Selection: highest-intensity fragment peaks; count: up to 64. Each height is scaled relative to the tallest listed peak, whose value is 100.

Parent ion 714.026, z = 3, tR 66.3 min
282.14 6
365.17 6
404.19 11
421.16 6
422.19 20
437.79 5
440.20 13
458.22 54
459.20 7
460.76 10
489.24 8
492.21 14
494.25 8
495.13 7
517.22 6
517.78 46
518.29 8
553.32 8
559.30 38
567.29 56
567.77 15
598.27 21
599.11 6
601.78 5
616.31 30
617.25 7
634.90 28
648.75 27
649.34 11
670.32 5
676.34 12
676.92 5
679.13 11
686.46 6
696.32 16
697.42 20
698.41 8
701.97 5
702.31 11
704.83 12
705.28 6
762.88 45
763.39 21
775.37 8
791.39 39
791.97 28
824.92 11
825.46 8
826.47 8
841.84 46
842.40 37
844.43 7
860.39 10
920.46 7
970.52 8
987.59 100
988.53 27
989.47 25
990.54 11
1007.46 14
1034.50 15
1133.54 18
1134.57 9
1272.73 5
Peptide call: [TMTpro]-DFPANAGGVYEVGTPGER
Confidence: probable
Close rivals: nothing close
Elemental formula: C88[13C]7H143N23[15N]2O31; Theoretical neutral mass: 2139.0557 Da; Cleavages seen: 8 of 17; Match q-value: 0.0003; Protein match: Probable cytochrome c oxidase subunit 2 (KY5_2141c, A0A291Q615); Position in protein: 167-184; Protein's organism: Streptomyces formicae; Neutral mass: 2139.056 Da; Order taken from the database: D1-A6, E11-V12, P15-R18
Identified fragments: 458.22: y4, 559.30: y5, 616.31: y6, 844.43: y8, 1007.46: y9, 920.46: b6, 460.76: b6++, 489.24: b7++, 1034.50: b8, 517.78: b8++, 1133.54: b9, 567.77: b9++, 648.75: b10++, 762.88: b12++, 791.39: b13++, 841.84: b14++, 440.20: y4-H2O, 598.27: y6-H2O, 697.42: y7-H2O, 826.47: y8-H2O, 601.78: y12-H2O++, 459.20: y4 13C, 599.11: y6-H2O 13C, 617.25: y6 13C, 1134.57: b9 13C

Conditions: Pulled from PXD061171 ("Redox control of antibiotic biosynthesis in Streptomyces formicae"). Species: Streptomyces formicae. The proteins had been digested by trypsin. The instrument in this experiment was Orbitrap Eclipse; ions were fragmented by CID. The fragment scans are low resolution (about ±0.5 m/z).